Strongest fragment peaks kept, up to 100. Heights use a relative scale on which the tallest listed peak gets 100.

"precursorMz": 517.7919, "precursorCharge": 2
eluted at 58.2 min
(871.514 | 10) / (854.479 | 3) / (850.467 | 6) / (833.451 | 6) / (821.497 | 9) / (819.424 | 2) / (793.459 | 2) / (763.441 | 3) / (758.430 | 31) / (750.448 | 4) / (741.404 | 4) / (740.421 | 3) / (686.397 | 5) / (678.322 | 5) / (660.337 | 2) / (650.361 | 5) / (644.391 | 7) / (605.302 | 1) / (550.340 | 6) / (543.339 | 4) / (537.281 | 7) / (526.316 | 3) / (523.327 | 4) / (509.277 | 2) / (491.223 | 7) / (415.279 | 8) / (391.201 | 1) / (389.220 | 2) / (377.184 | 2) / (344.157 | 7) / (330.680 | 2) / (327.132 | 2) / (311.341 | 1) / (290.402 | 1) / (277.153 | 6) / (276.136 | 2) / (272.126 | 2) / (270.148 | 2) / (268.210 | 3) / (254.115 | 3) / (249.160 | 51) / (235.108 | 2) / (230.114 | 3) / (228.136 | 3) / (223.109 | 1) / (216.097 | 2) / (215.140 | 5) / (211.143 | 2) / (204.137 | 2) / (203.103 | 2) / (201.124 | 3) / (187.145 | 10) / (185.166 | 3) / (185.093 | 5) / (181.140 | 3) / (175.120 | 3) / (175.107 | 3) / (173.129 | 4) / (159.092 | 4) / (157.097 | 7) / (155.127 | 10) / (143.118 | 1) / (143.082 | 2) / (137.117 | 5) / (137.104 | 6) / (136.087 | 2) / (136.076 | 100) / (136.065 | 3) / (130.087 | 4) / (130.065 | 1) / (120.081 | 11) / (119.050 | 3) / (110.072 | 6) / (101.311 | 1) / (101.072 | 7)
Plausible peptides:
- YLNTQFIK[Label:13C(6)15N(2)]: almost certain
PTMs: a heavy SILAC label on K8
Molecular formula: C43[13C]6H75N9[15N]2O13
Calculated monoisotopic mass: 1033.5688 Da
Precursor error: +0.5 ppm
Bond coverage: 7 of 7
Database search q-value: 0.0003
Protein: Cullin-2 (CUL2, Q13617)
Position in protein: 107-114
Ions assigned: 101.072 is imm. Q, 120.081 is imm. F, 136.076 is imm. Y, 137.117 is y1-H2O, 155.127 is y1, 216.097 is NT internal, 228.136 is LN internal, 230.114 is TQ internal, 249.160 is a2, 268.210 is y2, 276.136 is QF internal, 277.153 is b2, 344.157 is NTQ internal, 377.184 is TQF internal, 389.220 is QFI internal, 391.201 is b3, 415.279 is y3, 491.223 is NTQF internal, 509.277 is precursor-NH3(2+), 526.316 is y4-NH3, 543.339 is y4, 644.391 is y5, 740.421 is y6-H2O, 741.404 is y6-NH3, 758.430 is y6, 854.479 is y7-NH3, 871.514 is y7

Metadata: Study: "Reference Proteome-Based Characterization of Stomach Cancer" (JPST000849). The sample under study is from Homo sapiens. Conditions of this sample: strain: SNU-1; material: cells; health: stomach cancer; fraction: fraction 7. The protein sample was treated with trypsin for digestion. The spectra come from Q Exactive, and fragmentation was by HCD.